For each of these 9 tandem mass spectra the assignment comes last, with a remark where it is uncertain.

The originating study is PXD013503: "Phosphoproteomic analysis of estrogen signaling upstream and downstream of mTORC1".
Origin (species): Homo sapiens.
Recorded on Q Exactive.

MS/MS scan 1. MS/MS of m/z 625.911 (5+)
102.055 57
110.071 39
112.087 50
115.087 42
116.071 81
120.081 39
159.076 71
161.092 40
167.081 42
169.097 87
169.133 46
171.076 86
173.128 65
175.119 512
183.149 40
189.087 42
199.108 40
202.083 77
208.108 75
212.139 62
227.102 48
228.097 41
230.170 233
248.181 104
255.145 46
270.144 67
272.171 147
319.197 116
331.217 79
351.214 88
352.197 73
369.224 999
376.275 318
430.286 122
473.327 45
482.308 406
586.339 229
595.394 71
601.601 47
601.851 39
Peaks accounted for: none
Peptide call: none found

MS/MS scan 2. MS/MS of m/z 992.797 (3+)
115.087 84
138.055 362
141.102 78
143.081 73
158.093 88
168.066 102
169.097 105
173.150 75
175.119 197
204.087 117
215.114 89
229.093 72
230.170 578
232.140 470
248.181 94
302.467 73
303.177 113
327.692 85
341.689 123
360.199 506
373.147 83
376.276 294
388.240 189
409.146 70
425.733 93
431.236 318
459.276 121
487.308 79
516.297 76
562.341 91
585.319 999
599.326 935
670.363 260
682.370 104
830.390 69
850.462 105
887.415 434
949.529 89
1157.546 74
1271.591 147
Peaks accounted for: none
Peptide call: unknown

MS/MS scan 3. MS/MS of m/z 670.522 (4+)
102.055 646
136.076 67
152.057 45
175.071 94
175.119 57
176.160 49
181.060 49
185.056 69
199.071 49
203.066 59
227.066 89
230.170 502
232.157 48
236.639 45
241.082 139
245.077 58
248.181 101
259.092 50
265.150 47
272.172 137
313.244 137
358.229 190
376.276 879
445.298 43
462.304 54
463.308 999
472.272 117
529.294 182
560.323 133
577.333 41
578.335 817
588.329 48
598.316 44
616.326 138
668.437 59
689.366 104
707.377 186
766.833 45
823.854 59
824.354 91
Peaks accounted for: none
Peptide call: none found

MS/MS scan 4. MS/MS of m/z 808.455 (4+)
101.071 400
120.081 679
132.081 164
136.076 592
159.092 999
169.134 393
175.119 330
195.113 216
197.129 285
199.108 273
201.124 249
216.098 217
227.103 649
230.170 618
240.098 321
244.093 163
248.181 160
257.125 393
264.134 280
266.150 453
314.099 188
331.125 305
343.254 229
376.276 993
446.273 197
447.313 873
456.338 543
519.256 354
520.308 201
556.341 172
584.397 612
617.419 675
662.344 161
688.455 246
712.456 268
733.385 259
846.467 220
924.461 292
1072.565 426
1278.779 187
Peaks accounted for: none
Peptide call: no peptide assigned

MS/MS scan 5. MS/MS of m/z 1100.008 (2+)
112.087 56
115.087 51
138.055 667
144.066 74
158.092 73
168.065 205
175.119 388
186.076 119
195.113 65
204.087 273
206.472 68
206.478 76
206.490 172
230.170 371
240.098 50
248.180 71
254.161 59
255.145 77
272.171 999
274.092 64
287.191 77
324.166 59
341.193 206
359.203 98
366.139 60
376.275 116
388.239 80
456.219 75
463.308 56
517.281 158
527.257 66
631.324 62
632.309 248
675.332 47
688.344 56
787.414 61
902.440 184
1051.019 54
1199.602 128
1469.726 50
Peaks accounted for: none
Peptide call: unknown

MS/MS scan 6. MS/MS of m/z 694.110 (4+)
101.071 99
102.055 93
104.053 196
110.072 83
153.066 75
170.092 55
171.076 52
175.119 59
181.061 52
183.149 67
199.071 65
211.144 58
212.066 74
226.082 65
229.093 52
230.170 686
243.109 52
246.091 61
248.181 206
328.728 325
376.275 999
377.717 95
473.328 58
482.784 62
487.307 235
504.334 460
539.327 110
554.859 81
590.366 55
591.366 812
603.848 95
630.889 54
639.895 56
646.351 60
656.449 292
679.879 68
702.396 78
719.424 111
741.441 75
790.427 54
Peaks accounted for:
mz,ion
101.07,immonium Q
102.06,immonium E
104.05,immonium M
183.15,int(PL-CO)
211.14,int(PL)
229.09,int(NN)
230.17,intact tag
243.11,int(NQ)
246.09,int(NM)
328.73,b2-H3PO4^2
376.28,y1
377.72,b2^2
482.78,b4^2
487.31,y2-NH3
504.33,y2
539.33,b5^2
554.86,b6-H3PO4^2
591.37,y3
603.85,b6^2
656.45,b2-H3PO4
702.40,y4-NH3
719.42,y4
741.44,b10-H3PO4^2
790.43,b10^2
Peptide call: [TMT6plex]-K[TMT6plex]S[Phospho]PLIESTANMDNNQSQK[TMT6plex] via the M+1 peak
Confidence in the match: very likely
Not ruled out: -
Molecular formula: C105[13C]12H198N28[15N]3O41PS
Explained intensity: 82%

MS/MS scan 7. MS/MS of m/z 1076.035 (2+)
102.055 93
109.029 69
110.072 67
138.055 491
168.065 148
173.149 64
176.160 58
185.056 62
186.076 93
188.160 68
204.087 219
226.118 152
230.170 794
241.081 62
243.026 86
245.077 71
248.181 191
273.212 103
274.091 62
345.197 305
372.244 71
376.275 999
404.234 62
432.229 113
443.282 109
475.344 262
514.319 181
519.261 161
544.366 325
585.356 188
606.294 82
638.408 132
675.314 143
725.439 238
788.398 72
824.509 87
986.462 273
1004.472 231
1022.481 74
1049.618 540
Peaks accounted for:
mz,ion
226.12,int(PQ)
230.17,intact tag
345.20,b1
376.28,y1
404.23,a2
432.23,b2
475.34,y2
519.26,b3
606.29,b4
638.41,y3
675.31,b5-H3PO4
725.44,y4
788.40,b6-H3PO4
824.51,y5
1004.47,b8-H3PO4
1049.62,y7
Peptide call: [TMT6plex]-DSSSS[Phospho]LTDPQVSYVK[TMT6plex]
Confidence in the match: likely
Not ruled out: [TMT6plex]-DSSSSLT[Phospho]DPQVSYVK[TMT6plex] - long shot; [TMT6plex]-DSSS[Phospho]SLTDPQVSYVK[TMT6plex] - long shot
Localization is not certain.

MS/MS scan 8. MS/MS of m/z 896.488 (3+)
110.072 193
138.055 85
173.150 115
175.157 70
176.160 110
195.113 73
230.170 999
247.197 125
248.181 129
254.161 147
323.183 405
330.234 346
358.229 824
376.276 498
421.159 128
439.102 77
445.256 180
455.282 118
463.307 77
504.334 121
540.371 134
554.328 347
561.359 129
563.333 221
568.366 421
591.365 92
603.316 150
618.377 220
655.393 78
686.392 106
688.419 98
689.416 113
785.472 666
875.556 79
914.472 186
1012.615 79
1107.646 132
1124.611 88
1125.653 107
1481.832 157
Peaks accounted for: none
Peptide call: no reliable match

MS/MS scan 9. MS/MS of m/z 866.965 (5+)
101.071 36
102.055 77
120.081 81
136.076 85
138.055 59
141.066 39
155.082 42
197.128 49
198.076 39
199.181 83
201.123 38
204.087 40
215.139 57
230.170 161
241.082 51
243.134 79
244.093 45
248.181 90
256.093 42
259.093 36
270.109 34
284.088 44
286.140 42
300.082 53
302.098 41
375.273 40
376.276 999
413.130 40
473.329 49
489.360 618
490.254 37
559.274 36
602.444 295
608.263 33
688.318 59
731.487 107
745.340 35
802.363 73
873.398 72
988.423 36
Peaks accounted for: none
Peptide call: unassigned